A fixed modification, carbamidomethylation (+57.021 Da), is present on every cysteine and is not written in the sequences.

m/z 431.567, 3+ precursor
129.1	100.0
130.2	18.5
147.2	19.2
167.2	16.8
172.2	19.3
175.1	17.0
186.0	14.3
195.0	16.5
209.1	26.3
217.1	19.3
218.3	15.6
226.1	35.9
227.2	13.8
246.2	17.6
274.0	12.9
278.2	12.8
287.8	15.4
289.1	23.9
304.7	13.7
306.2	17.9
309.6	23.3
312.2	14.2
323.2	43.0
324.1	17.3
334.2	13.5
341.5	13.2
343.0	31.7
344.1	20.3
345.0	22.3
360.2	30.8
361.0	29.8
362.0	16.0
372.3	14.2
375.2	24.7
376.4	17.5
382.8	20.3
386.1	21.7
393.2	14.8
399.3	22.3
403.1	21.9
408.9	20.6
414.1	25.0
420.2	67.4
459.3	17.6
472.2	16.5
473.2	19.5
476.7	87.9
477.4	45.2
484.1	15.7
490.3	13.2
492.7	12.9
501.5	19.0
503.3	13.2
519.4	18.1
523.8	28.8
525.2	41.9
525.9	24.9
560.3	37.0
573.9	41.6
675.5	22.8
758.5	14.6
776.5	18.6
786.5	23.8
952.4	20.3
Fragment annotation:
147.2,y1
246.2,y2
360.2,y3
560.3,y5
675.5,y6
226.1,b2
323.2,b3
420.2,b4
573.9,b11(2+)
129.1,y1-H2O
306.2,b3-NH3
Putative peptide: KPPPPTDAENVK, probability 0.99
PTMs: none; Elemental formula: C57H93N15O19; Observed mass: 1291.679 Da

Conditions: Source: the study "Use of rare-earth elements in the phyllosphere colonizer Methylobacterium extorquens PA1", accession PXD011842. Sample: Methylorubrum extorquens PA1. Conditions of this sample: strain: PA1; material: bacterial cells. enzyme=trypsin. Mass spectrometer: Orbitrap Fusion. Fragmentation method: HCD. Low-resolution MS/MS; allow 0.5 m/z on fragment masses.